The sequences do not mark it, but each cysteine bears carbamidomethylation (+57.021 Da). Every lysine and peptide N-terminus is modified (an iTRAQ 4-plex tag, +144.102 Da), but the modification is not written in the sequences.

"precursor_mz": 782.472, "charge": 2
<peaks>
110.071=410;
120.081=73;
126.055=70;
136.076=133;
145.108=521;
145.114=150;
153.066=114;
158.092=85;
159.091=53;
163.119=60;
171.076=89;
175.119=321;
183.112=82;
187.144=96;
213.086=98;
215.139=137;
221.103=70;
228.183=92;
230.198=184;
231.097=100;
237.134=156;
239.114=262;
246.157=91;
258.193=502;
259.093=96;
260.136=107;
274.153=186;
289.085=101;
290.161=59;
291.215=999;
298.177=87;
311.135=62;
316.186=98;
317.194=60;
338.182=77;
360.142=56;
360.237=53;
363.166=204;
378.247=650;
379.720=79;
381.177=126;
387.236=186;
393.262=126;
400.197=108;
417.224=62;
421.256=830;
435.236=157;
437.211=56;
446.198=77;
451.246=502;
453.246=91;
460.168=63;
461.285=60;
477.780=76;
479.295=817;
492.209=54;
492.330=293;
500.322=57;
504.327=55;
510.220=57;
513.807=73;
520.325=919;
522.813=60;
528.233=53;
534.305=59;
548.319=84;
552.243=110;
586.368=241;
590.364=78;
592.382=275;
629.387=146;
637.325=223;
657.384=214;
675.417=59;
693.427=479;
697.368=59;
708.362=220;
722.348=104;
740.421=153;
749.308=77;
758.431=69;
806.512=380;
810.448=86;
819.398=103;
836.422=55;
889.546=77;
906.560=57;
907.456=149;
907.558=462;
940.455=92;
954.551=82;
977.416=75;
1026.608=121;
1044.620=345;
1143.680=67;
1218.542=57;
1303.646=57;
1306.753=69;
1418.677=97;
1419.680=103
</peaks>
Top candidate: LYVHTLTITSK
Posterior probability: 0.99
Not ruled out: none in contention
Mods: only the fixed ones
Chemical formula: C67[13C]6H122N16[15N]2O19
Calculated mass: 1562.9276 Da
Bond coverage: 10 of 10
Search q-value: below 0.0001
Taxon: Mus musculus
Residues whose order the peaks leave open: none
Explained peaks: y1 (291.215), b3 (520.325), b2 (421.256), y3 (479.295), y2 (378.247), whole tag (145.108), b1 (258.193), y5 (693.427), y7 (907.558), immonium H (110.071), y6 (806.512), y8 (1044.620), a3 (492.330), y4 (592.382), internal HT (239.114), b4 (657.384), a1 (230.198), internal VH (237.134), b5-H2O (740.421), a4 (629.387), internal TL (215.139), immonium Y (136.076), a2 (393.262), y8-H2O (1026.608), internal YVH (400.197), internal TLT (316.186), internal TL-CO (187.144), internal HTLT (453.246), internal TLT-H2O (298.177), b7-H2O (954.551), b5(2+) (379.720), internal VHT (338.182), y7-H2O (889.546), b7-H2O(2+) (477.780), y8-H2O(2+) (513.807), internal HT-H2O (221.103), b5 (758.431), y10 (1306.753), y9 (1143.680), y8(2+) (522.813), y3-H2O (461.285), y5-H2O (675.417), y2-H2O (360.237)

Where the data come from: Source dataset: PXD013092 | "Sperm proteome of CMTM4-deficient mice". The sample was prepared from Mus musculus. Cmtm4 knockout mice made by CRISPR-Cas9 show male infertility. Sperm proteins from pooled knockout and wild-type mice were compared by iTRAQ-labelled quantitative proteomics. Conditions of this sample: material: sperm; itraq mix: Cmtm4 knockout and wild type. The protease used was trypsin. Acquired on Q Exactive.